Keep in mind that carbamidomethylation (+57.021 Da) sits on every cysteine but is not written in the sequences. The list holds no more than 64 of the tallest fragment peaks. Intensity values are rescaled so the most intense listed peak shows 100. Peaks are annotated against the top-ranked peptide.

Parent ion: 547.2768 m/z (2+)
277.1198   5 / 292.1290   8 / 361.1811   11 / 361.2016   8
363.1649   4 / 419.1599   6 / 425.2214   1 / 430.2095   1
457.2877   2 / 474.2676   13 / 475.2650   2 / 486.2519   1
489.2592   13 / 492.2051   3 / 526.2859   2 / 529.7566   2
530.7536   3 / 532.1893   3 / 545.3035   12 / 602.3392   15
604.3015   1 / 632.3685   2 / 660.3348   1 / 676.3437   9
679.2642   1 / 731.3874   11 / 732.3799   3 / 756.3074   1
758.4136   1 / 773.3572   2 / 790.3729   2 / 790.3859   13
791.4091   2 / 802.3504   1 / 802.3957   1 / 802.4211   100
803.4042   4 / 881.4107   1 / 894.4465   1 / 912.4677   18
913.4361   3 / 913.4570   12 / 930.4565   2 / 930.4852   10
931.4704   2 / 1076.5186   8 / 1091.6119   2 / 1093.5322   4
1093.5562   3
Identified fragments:
361.2016 y(2) +WR
489.2592 y(3) +Q
602.3392 y(4) +L
731.3874 y(5) +E
802.4211 y(6) +A
930.4852 y(7) +Q
292.1290 b(2) +YQ
363.1649 b(3) +A
492.2051 b(4) +E
912.4677 y(7)-H2O
913.4570 y(7)-NH3
First choice: YQAELQWR - 0.99
Chemical formula: C50H72N14O14; Calculated monoisotopic mass: 1092.5352 Da; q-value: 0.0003

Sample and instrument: Proteolytic enzyme: trypsin. Recorded on timsTOF HT.